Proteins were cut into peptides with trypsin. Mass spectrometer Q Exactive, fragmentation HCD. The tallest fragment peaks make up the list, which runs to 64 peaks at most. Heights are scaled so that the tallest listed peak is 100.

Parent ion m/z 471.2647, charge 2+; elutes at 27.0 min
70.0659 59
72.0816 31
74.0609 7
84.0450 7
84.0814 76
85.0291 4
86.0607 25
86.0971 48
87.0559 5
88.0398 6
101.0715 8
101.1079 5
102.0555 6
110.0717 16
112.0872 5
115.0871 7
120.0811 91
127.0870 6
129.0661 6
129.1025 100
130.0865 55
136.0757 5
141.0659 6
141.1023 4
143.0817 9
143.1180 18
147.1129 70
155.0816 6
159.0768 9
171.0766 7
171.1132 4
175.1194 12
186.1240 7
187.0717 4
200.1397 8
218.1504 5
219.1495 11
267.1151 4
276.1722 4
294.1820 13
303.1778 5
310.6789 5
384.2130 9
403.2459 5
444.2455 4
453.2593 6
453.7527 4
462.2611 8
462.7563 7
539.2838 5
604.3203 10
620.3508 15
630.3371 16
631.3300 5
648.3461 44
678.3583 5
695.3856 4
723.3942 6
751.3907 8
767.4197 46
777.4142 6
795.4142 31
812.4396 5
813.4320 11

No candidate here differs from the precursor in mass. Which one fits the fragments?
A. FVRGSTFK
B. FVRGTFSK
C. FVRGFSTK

Option A.

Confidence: 0.98
Ion assignments: 147.11: y1, 294.18: y2, 539.28: y5, 695.39: y6, 403.25: b3, 648.35: b6, 795.41: b7, 129.10: y1-H2O, 130.09: y1-NH3, 276.17: y2-H2O, 678.36: y6-NH3, 630.34: b6-H2O, 219.15: a2, 620.35: a6, 767.42: a7, 462.26: parent-H2O^2+, 462.76: parent-NH3^2+, 72.08: imm V, 74.06: imm T, 84.08: imm K-NH3, 101.11: imm K, 112.09: imm R-NH3, 120.08: imm F